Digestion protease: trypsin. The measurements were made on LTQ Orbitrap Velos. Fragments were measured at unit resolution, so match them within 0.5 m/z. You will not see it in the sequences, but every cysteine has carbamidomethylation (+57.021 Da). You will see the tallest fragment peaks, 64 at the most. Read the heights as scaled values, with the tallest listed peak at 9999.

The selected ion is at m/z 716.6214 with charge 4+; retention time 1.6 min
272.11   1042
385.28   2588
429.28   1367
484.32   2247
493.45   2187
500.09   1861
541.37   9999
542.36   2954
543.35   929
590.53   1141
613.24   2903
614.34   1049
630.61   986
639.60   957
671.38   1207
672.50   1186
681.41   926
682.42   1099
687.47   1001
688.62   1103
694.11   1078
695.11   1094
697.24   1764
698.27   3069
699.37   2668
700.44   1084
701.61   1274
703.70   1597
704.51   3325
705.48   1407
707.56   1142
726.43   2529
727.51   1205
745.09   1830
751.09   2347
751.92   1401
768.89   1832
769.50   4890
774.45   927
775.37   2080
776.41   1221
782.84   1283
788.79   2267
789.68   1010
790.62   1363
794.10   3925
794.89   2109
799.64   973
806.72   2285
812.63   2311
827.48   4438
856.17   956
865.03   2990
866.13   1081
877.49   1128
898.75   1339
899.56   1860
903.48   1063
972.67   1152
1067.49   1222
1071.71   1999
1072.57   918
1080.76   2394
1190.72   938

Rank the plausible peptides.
{"AEDIALLPSHPQWQPIFDTYGVLPR": "99%"}

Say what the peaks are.
y2: 272.11
y3: 385.28
b4: 429.28
y4: 484.32
y5: 541.37
y5 isotope: 542.36
y11++: 639.60
y12++: 703.70
y6: 704.51
y6 isotope: 705.48
b7: 726.43
b7 isotope: 727.51
b14++: 794.10
y8-NH3: 903.48
b17++: 972.67
y9: 1067.49
b19-H2O++: 1071.71
b19++: 1080.76
b21++: 1190.72

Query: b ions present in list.
b4, b7, b14, b17, b19 and b21.

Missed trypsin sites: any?
No missed sites.

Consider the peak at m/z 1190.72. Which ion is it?
The ion at m/z 1190.72 is b21++, corresponding to the first 21 residues (AEDIALLPSHPQWQPIFDTYG), charge 2+.

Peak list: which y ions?
y2, y3, y4, y5, y6, y9, y11 and y12.